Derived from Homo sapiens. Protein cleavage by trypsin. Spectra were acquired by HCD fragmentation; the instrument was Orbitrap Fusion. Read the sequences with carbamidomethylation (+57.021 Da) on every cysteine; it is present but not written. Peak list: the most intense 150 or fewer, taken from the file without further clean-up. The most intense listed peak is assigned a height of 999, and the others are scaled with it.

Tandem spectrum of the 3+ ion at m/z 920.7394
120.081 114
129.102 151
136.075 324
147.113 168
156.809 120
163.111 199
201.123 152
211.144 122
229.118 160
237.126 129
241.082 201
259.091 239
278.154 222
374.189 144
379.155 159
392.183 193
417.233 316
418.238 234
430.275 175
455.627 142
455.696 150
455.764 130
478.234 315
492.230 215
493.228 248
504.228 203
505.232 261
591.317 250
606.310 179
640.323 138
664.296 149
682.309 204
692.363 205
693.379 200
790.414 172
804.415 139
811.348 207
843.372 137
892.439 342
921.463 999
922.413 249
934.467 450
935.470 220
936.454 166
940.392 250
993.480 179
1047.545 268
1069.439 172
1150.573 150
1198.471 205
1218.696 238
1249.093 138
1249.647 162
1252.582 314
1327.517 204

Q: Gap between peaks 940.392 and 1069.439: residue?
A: The gap equals 129.047 and corresponds to glutamate (E), which has a residue mass of 129.043.

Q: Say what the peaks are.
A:
- y1 +K, 147.11
- y2 +M, 278.15
- y4 +AE, 478.23
- y5 +L, 591.32
- y6 +T, 692.36
- y8 +NQ, 934.47
- y9 +L, 1047.55
- b6, 682.31
- b7 +E, 811.35
- b8 +E, 940.39
- b9 +E, 1069.44
- b10 +E, 1198.47
- b11 +E, 1327.52
- y1-H2O, 129.10
- b6-H2O, 664.30
- y8 M+1, 935.47

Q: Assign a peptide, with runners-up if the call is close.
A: {"(-17.03)-QPSKEEEEEEEEEQLNQTLAEMK": "secure, 99%"}

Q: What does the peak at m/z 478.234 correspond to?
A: The identity of the m/z 478.234 peak is y4: the last 4 residues (AEMK), charge 1+.